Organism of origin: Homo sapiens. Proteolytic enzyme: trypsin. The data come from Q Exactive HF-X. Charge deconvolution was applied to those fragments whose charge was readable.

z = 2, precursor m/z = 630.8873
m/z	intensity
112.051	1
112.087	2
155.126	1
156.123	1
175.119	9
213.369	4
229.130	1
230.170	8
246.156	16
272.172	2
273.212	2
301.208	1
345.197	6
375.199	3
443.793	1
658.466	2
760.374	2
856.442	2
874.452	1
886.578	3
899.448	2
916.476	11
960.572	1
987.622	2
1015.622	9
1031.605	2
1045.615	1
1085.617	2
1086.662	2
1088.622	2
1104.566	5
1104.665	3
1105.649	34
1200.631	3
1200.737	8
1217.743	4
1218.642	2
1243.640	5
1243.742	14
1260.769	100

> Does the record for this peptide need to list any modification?
Yes, the peptide carries a TMT 6/10/11-plex tag on the N-terminus and a TMT 6/10/11-plex tag on K2.

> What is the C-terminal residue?
Arginine, i.e. R.

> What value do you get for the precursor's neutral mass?
Neutral mass: 1259.760 Da; formula: (m/z − 1.00728) × 2.

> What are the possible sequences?
[TMT6plex]-AK[TMT6plex]VEEAR
Confidence: 0.98

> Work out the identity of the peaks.
1260.769 = parent, 246.156 = y2, 175.119 = y1, 1015.622 = b5, 230.170 = tag ion, 375.199 = y3, 886.578 = b4, 1086.662 = b6, 273.212 = a1, 112.087 = immonium R-17, 987.622 = a5, 658.466 = b2, 960.572 = y6, 443.793 = b4(2+), 301.208 = b1, 229.130 = y2-17